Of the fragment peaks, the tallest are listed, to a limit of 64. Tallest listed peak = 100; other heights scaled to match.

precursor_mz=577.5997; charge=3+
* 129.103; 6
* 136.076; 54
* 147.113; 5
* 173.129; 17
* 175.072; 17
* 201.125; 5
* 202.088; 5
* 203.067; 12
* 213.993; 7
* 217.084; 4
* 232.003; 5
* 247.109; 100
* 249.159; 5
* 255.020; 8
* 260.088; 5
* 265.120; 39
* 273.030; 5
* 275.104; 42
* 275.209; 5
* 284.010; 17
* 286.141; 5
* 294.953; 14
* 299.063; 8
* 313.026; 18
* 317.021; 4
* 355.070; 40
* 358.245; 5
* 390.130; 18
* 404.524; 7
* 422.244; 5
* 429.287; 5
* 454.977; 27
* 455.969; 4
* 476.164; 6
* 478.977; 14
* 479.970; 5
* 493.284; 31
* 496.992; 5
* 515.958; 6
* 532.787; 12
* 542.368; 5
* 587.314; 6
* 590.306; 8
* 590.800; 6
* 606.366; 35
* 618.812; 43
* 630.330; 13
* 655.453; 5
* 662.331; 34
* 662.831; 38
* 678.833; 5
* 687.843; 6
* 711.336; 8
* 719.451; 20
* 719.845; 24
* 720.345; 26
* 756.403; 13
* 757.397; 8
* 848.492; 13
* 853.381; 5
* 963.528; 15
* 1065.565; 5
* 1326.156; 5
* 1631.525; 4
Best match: EYDSGDTDEIIAM[Oxidation]KK
Confidence: secure
Modifications: oxidation on M13 | Precursor error: +3.2 ppm | Intensity explained: 59% | Protein: Nucleolar protein 8 (NOL8, Q76FK4) | Species: Homo sapiens | Precursor neutral mass: 1729.777 Da | Stretches of unproven order: E1-Y2
Peak assignments: {"Imm-Y": 136.076, "y11++": 618.812, "b2-H2O": 275.104, "a2": 265.120, "y12++ isotope": 662.831, "y5": 606.366, "y12++": 662.331, "y4": 493.284, "y13++ isotope": 720.345, "y13++": 719.845, "y6": 719.451, "b3-H2O": 390.130, "internal-DS-CO": 175.072, "y8": 963.528, "y12-CH4SO++": 630.330, "y7": 848.492, "internal-DS": 203.067, "y9++": 532.787, "y10++": 590.306, "y13-NH3++": 711.336, "y1-H2O": 129.103, "y13-CH4SO++": 687.843, "internal-DSG": 260.088, "y1": 147.113, "y5-CH4SO": 542.368, "y2": 275.209, "y6-CH4SO": 655.453, "y4-CH4SO": 429.287, "y3-CH4SO": 358.245, "y3": 422.244, "internal-DT": 217.084}

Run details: The sample material stems from Homo sapiens. The protease used was trypsin. These are HCD spectra.